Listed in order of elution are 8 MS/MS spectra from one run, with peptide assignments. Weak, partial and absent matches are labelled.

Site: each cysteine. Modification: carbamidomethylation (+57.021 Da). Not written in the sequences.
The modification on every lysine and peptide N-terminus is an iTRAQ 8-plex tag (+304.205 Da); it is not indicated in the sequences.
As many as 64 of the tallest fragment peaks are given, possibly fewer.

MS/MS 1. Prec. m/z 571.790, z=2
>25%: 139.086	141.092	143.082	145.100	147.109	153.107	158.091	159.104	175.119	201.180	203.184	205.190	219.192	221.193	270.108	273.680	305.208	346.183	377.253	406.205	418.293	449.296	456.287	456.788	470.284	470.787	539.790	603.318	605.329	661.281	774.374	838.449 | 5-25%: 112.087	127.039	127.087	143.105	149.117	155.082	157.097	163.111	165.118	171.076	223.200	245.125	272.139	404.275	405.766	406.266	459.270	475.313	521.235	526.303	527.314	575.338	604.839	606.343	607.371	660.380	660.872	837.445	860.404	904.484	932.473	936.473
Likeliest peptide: IGM(+15.99)DGSSR
Match confidence: probable
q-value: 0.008
Observed mass: 1141.565 Da
Annotated peaks:
m/z 112.087: imm R-NH3
m/z 158.091: y1-NH3
m/z 175.119: y1
m/z 245.125: y2-NH3
m/z 406.205: y4
m/z 418.293: b1
m/z 475.313: b2
m/z 521.235: y5
m/z 539.790: parent-CH4SO(2+)

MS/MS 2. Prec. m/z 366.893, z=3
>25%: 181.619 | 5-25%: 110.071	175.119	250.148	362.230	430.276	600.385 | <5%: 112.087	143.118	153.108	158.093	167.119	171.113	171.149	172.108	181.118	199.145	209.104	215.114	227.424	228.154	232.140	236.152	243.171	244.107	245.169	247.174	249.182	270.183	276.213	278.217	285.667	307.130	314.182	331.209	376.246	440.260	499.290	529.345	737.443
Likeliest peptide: GHLAQLR
Match confidence: favoured
Observed mass: 1097.657 Da
Annotated peaks:
m/z 110.071: imm H
m/z 112.087: imm R-NH3
m/z 158.093: y1-NH3
m/z 175.119: y1
m/z 250.148: b2(2+)
m/z 362.230: b1
m/z 499.290: b2
m/z 600.385: y5
m/z 737.443: y6

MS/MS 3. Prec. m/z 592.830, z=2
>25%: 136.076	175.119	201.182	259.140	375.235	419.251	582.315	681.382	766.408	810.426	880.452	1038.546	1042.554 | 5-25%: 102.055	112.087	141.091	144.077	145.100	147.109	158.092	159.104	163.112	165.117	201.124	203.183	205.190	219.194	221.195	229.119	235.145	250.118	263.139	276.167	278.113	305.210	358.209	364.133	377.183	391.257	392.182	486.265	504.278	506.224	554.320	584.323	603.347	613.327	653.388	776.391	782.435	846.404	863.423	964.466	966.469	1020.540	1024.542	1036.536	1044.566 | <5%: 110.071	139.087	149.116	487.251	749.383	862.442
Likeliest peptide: NYVEVTR
Match confidence: secure
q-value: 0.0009
Organism: Capra hircus
Observed mass: 1183.645 Da
Annotated peaks:
m/z 102.055: imm E
m/z 112.087: imm R-NH3
m/z 136.076: imm Y
m/z 158.092: y1-NH3
m/z 175.119: y1
m/z 201.124: internal-VT
m/z 229.119: internal-VE
m/z 235.145: internal-YV-CO
m/z 259.140: y2-NH3
m/z 263.139: internal-YV
m/z 276.167: y2
m/z 305.210: intact tag
m/z 358.209: y3-NH3
m/z 375.235: y3
m/z 391.257: a1
m/z 392.182: internal-YVE
m/z 419.251: b1
m/z 486.265: y4-H2O
m/z 487.251: y4-NH3
m/z 504.278: y4
m/z 554.320: a2
m/z 582.315: b2
m/z 584.323: parent-NH3(2+)
m/z 603.347: y5
m/z 653.388: a3
m/z 681.382: b3
m/z 749.383: y6-NH3
m/z 766.408: y6
m/z 782.435: a4
m/z 810.426: b4

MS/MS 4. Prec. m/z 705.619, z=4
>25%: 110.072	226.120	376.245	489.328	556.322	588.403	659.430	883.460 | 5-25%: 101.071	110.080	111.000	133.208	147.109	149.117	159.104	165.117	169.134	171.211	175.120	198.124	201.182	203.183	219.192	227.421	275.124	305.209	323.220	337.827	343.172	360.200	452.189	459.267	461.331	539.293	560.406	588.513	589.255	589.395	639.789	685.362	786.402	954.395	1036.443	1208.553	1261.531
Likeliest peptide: ALVAPQVNNHHHQADPTEPVGGAR
Match confidence: probable
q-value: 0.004
Organism: Capra hircus
Observed mass: 2818.447 Da
Annotated peaks:
m/z 101.071: imm Q
m/z 110.072: imm H
m/z 175.120: y1
m/z 198.124: internal-PQ-CO
m/z 226.120: internal-PQ
m/z 275.124: internal-HH
m/z 343.172: y4-NH3
m/z 360.200: y4
m/z 376.245: b1
m/z 452.189: internal-HQAD
m/z 459.267: y5
m/z 461.331: a2
m/z 489.328: b2
m/z 539.293: y6-NH3
m/z 556.322: y6
m/z 560.406: a3
m/z 588.403: b3
m/z 659.430: b4
m/z 685.362: y7
m/z 786.402: y8
m/z 883.460: y9

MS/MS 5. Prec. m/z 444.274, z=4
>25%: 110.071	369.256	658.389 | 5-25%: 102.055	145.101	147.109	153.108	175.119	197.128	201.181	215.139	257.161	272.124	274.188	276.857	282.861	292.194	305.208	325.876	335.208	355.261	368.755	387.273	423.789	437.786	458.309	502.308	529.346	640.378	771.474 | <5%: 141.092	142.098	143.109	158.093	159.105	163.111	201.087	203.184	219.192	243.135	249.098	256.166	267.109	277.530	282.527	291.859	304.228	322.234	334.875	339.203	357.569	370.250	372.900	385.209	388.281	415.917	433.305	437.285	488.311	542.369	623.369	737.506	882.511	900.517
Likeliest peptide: KHEIEAAIVR
Match confidence: secure
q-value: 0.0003
Observed mass: 1773.067 Da
Annotated peaks:
m/z 102.055: imm E
m/z 110.071: imm H
m/z 158.093: y1-NH3
m/z 175.119: y1
m/z 201.087: internal-EA
m/z 215.139: internal-EI-CO
m/z 243.135: internal-EI
m/z 249.098: internal-HE-H2O
m/z 256.166: internal-AAI
m/z 257.161: y2-NH3
m/z 267.109: internal-HE
m/z 272.124: internal-EAA
m/z 274.188: y2
m/z 292.194: b2(3+)
m/z 335.208: b3(3+)
m/z 369.256: b1(2+)
m/z 370.250: y3-NH3
m/z 372.900: b4(3+)
m/z 385.209: internal-IEAA
m/z 387.273: y3
m/z 415.917: b5(3+)
m/z 437.786: b2(2+)
m/z 458.309: y4
m/z 502.308: b3(2+)
m/z 529.346: y5
m/z 623.369: b5(2+)
m/z 640.378: y6-H2O
m/z 658.389: y6
m/z 737.506: b1
m/z 771.474: y7
m/z 882.511: y8-H2O
m/z 900.517: y8

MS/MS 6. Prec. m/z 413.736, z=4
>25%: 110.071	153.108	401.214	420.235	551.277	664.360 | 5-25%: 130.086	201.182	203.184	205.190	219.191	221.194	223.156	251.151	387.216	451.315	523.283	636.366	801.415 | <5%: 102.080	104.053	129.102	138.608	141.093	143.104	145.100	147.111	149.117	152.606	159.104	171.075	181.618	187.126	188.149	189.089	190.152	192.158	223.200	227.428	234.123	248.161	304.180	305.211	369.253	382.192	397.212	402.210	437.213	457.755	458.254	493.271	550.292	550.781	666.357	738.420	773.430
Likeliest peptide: DMIHIADTK
Match confidence: secure
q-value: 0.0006
Organism: Capra hircus
Observed mass: 1650.915 Da
Annotated peaks:
m/z 104.053: imm M
m/z 110.071: imm H
m/z 305.211: intact tag
m/z 401.214: b4(2+)
m/z 420.235: b1
m/z 437.213: internal-HIAD
m/z 451.315: y1
m/z 457.755: b5(2+)
m/z 493.271: b6(2+)
m/z 523.283: a2
m/z 550.781: b7(2+)
m/z 551.277: b2
m/z 636.366: a3
m/z 664.360: b3
m/z 738.420: y4
m/z 801.415: b4

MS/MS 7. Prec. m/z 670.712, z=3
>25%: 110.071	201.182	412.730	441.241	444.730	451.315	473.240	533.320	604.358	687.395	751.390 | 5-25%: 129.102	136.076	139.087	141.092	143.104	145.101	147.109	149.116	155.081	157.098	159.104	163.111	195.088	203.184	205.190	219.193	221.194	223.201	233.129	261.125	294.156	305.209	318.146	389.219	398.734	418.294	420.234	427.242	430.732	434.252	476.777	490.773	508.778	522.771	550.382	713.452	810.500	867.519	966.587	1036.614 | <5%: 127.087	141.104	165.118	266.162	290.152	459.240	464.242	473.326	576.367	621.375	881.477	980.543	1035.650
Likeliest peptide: IDAM(+15.99)HGVVGPYVK
Match confidence: secure
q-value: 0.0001
Observed mass: 2009.114 Da
Annotated peaks:
m/z 110.071: imm H
m/z 127.087: internal-GP-CO
m/z 129.102: internal-GV-CO
m/z 136.076: imm Y
m/z 155.081: internal-GP
m/z 157.098: internal-GV
m/z 195.088: internal-HG
m/z 294.156: internal-HGV
m/z 305.209: intact tag
m/z 418.294: b1
m/z 444.730: b5(2+)
m/z 451.315: y1
m/z 473.240: b6(2+)
m/z 522.771: b7(2+)
m/z 533.320: b2
m/z 550.382: y2
m/z 576.367: a3
m/z 604.358: b3
m/z 687.395: b4-CH4SO
m/z 713.452: y3
m/z 751.390: b4
m/z 810.500: y4
m/z 867.519: y5
m/z 881.477: b6-CH4SO
m/z 966.587: y6
m/z 980.543: b7-CH4SO

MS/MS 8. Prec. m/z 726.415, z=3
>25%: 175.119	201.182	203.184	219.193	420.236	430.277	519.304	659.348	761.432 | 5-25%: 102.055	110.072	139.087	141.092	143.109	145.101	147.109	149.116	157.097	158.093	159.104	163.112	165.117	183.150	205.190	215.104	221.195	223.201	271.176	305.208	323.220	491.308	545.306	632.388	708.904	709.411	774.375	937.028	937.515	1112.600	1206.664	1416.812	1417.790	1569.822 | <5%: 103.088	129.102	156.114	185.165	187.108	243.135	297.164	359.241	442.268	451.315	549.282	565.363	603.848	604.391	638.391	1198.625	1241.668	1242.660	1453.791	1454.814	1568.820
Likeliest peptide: DVIEPIKDNDAAIR
Match confidence: secure
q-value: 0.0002
Organism: Capra hircus
Observed mass: 2176.223 Da
Annotated peaks:
m/z 102.055: imm E
m/z 158.093: y1-NH3
m/z 175.119: y1
m/z 243.135: internal-IE
m/z 271.176: y2-NH3
m/z 359.241: y3
m/z 420.236: b1
m/z 430.277: y4
m/z 491.308: a2
m/z 519.304: b2
m/z 545.306: y5
m/z 603.848: y8(2+)
m/z 604.391: a3
m/z 632.388: b3
m/z 659.348: y6
m/z 708.904: y10(2+)
m/z 709.411: y10(2+) iso1
m/z 761.432: b4
m/z 774.375: y7
m/z 937.028: b12-NH3(2+)
m/z 1206.664: y8
m/z 1416.812: y10

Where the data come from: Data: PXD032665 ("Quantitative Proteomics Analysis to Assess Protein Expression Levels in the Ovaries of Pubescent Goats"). Source organism: Capra hircus. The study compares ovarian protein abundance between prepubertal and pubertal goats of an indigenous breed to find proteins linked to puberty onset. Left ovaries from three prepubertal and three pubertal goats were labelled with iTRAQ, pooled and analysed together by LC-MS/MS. Sample details: strain: Anhui white goat; material: ovary; itraq mix: prepubertal and pubertal ovaries. Cleavage enzyme: trypsin. Analysis was carried out on Q Exactive HF.